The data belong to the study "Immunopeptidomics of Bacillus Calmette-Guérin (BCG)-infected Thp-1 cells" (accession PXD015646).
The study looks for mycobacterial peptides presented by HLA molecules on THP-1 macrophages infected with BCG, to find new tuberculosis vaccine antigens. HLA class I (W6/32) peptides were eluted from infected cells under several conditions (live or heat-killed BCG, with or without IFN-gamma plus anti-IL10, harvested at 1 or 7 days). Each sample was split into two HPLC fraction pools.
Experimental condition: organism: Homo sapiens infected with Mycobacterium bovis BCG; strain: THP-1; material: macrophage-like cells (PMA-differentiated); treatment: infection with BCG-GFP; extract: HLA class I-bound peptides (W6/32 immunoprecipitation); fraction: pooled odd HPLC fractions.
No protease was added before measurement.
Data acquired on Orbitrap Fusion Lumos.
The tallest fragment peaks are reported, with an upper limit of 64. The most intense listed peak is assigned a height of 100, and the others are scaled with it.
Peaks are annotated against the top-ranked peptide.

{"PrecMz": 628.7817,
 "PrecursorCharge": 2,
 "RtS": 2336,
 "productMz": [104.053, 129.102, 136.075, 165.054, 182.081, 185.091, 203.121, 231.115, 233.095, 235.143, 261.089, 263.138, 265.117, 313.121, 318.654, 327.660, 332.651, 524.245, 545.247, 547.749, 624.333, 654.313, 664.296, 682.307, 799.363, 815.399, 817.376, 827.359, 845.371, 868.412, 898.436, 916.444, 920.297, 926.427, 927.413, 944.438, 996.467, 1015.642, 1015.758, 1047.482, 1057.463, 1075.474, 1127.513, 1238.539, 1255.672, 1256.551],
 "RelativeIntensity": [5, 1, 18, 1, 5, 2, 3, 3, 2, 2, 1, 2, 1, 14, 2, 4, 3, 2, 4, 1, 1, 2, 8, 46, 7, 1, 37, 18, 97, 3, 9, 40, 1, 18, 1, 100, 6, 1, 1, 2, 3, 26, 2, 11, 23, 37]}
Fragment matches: y1 182.08, y2 313.12, y6 868.41, y7 996.47, y8 1127.51, b2 261.09, b4 545.25, b5 682.31, b6 845.37, b7 944.44, b8 1075.47, b5-H2O 664.30, b5-H2O++ 332.65, b6-H2O 827.36, b7-H2O 926.43, b7-NH3 927.41, b8-H2O 1057.46, a2 233.10, a5 654.31, a6 817.38, a7 916.44, a8 1047.48, parent 1256.55, int. VM-CO 203.12, int. VM 231.12, int. YV-CO 235.14, int. YV 263.14, imm. M 104.05, imm. Y 136.08
Leading candidate: EMQRHYVMY (99%)
Mods: none
Theoretical neutral mass: 1255.5478 Da
Bonds covered: 8 of 8
Observed mass: 1255.549 Da